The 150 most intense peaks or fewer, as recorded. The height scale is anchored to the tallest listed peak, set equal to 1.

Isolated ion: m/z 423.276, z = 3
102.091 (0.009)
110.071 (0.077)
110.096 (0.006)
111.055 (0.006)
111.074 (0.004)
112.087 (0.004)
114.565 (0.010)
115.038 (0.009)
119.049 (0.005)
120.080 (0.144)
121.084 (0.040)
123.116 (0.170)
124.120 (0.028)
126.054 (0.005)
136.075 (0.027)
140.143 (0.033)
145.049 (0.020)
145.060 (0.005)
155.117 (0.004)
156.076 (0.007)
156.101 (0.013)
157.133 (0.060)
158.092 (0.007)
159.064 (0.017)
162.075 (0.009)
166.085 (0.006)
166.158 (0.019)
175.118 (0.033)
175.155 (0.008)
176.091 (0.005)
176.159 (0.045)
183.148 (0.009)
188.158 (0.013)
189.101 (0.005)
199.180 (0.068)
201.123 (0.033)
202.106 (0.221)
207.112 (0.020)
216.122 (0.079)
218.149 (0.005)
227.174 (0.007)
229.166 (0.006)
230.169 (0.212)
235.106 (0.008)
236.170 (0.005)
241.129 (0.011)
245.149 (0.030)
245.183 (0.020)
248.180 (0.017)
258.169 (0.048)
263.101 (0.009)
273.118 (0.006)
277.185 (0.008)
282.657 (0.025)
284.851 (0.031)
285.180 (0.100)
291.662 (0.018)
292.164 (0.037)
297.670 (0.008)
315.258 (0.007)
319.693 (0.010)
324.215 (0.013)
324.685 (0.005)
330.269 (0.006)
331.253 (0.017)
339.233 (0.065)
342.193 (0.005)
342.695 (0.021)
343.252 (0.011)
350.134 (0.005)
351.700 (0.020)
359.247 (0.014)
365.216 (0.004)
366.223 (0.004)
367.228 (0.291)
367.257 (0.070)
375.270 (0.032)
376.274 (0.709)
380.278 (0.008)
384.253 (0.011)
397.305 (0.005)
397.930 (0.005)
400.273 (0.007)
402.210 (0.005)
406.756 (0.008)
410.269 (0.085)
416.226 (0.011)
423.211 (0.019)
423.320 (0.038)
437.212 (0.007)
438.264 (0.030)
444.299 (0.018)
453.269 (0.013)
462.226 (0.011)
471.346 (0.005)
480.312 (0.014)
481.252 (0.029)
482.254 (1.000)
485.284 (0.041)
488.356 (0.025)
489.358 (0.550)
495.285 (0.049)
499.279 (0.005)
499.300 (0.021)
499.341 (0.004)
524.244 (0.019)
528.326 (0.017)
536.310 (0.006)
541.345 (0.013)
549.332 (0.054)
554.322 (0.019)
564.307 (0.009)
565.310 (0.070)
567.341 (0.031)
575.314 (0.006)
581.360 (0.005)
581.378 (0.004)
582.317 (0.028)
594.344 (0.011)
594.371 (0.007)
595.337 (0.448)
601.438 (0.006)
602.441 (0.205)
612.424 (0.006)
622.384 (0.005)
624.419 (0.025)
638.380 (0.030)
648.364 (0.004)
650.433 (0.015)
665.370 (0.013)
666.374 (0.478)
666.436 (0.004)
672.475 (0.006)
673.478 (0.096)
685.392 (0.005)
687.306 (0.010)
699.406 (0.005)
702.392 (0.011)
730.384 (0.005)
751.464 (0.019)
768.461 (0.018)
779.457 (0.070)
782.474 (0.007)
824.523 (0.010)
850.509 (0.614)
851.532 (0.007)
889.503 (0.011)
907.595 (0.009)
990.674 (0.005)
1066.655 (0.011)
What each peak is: 376.274 y1 +K(+229.16) | 489.358 y2 +I | 245.183 y2^2 | 602.441 y3 +L | 673.478 y4 +A | 367.228 b1 +(+229.16)-H | 482.254 b2 +D | 595.337 b3 +I | 666.374 b4 +A | 779.457 b5 +L | 359.247 y1-NH3 | 471.346 y2-H2O | 648.364 b4-H2O | 324.685 b4-H2O^2 | 339.233 a1 | 567.341 a3 | 638.380 a4 | 751.464 a5 | 199.180 int(LI-CO) | 227.174 int(LI) | 110.071 immonium H | 230.169 tag ion | 111.074 immonium H 13C
Best candidate: (+229.16)-HDIALIK(+229.16)
Confidence: possible, 45%
Alternative assignments: (+229.16)-HDIALLK(+229.16), possible, 45%
Mass alone cannot separate the I and L versions.

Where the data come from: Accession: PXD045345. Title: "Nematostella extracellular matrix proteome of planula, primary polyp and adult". Sample origin: Nematostella vectensis. Experimental condition: material: decellularized mesoglea (extracellular matrix). The sample was digested using trypsin. Analysis was carried out on Q Exactive.